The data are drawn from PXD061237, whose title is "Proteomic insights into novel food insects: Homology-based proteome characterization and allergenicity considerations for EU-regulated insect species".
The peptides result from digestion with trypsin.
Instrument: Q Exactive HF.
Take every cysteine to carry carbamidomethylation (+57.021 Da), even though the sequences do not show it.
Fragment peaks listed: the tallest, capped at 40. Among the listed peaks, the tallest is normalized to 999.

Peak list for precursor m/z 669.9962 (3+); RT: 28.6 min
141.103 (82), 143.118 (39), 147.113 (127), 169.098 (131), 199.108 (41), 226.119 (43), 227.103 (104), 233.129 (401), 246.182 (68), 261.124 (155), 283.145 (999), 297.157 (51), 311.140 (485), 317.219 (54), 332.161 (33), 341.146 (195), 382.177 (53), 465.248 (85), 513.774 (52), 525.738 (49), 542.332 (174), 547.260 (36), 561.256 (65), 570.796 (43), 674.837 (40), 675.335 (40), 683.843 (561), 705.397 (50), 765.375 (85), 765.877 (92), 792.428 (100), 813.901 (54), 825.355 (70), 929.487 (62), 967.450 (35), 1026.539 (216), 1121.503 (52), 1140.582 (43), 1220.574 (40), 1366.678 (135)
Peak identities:
ion	m/z
a2	283.145
y12++	683.843
b2	311.140
int PY-CO	233.129
y9	1026.539
int PEN	341.146
y5	542.332
int PY	261.124
y12	1366.678
int AP	169.098
y1	147.113
int PE	227.103
y7	792.428
y13++ isotope	765.877
y13++	765.375
y8++	465.248
int AP-CO	141.103
y2	246.182
y8	929.487
y14++	813.901
y3	317.219
b3	382.177
y9++	513.774
int PQA	297.157
y6	705.397
int PQ	226.119
y10++	570.796
y10	1140.582
int PE-CO	199.108
y12-NH3++	675.335
y12-H2O++	674.837
int YAP	332.161
Peptide: FYAPYPENPHSYPQAVK
Certainty: 99%
Elemental formula: C96H130N22O26; Theoretical neutral mass: 2006.9527 Da; Matched intensity: 93%; From protein: Vitellogenin B (A0A4Y5R7W2); Location: 15-31; Measured neutral mass: 2006.967 Da